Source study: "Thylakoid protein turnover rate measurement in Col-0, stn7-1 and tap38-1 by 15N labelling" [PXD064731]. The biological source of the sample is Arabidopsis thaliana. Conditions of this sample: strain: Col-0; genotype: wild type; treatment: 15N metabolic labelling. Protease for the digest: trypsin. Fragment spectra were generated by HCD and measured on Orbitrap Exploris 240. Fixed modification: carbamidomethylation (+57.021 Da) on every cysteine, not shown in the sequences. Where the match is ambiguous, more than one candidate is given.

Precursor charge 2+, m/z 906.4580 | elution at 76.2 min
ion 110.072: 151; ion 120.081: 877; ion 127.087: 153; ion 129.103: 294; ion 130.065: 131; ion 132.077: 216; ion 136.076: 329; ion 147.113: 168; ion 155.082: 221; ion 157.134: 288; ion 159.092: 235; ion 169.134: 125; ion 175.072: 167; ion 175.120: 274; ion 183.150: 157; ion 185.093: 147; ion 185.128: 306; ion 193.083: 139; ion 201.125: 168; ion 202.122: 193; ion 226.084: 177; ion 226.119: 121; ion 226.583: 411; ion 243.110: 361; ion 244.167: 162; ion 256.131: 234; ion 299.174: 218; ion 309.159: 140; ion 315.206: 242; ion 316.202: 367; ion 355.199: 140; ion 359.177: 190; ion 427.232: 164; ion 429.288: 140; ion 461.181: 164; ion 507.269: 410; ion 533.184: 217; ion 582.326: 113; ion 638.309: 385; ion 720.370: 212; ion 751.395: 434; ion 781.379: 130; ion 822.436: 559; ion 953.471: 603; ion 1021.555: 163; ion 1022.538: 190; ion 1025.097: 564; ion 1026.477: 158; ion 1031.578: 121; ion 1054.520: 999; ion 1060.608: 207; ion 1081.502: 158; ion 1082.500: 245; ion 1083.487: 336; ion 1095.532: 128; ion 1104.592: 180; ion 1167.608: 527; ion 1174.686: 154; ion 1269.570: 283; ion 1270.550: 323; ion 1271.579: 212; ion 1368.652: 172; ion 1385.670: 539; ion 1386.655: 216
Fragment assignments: F immonium 120.081; a2 157.134; W immonium 159.092; y1 175.120; b2 185.128; internal NQ 243.110; b3 299.174; internal LMGG 359.177; b4 427.232; internal NQW[Dioxidation] 461.181; y5 507.269; y6 638.309; y7 751.395; y8 822.436; y9 953.471; y10 1054.520; y11 1167.608; y12-NH3 1368.652; y12 1385.670
Peptide: LANQW[Dioxidation]LTMALMGGFAR (strong, 90%)
Error: +8.6 ppm | Bonds covered: 11 of 15 | From protein: ATP synthase epsilon chain, chloroplastic (atpE, P09468) | Protein positions: 53-68 | Species: Arabidopsis thaliana | Precursor neutral mass: 1810.901 Da | Residues the ladder does not order: L1-A2, G12-A15